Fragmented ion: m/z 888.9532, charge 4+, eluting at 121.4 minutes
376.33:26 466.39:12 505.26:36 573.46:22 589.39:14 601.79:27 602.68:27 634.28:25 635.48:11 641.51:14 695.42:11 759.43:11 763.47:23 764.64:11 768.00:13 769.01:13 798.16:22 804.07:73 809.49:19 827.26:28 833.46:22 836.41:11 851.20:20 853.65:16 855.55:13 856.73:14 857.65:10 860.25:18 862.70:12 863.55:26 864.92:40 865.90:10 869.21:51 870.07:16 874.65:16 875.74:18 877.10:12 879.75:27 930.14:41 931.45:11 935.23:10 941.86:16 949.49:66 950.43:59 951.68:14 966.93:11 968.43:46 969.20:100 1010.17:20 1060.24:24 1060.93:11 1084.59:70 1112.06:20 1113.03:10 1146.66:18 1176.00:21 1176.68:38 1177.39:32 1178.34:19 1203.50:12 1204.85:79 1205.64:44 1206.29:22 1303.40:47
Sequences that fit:
  [TMT6plex]-LTVENS[Phospho]PK[TMT6plex]QETGITEGQGPVGEEEEK[TMT6plex]	60%
  [TMT6plex]-LT[Phospho]VENSPK[TMT6plex]QETGITEGQGPVGEEEEK[TMT6plex]	20%
  [TMT6plex]-LTVENSPK[TMT6plex]QET[Phospho]GITEGQGPVGEEEEK[TMT6plex]	10%
The site of the modification is ambiguous.
Neutral mass: 3551.784 Da
Assignments for the leading candidate: b18(2+) = 1204.85, y6 = 949.49, b13(2+) = 968.43, precursor-H3PO4(4+) = 864.92, y2 = 505.26, y9(2+) = 601.79, y1 = 376.33, y3 = 634.28, y4 = 763.47, y8(2+) = 573.46, b16(2+) = 1112.06, y13(2+) = 809.49, b6-H3PO4 = 855.55, y4 iso1 = 764.64, y6-H2O = 931.45, y3 iso1 = 635.48

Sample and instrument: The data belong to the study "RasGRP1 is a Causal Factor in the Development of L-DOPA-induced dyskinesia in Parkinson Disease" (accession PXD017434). The sample was sourced from Mus musculus. Sample details: material: striatum; treatment: L-DOPA; extract: phosphopeptide enrichment (Fe-NTA). The peptides result from digestion with trypsin. The fragmentation method was CID, and the measurements were made on Orbitrap Fusion. Fragment tolerance: 0.5 m/z.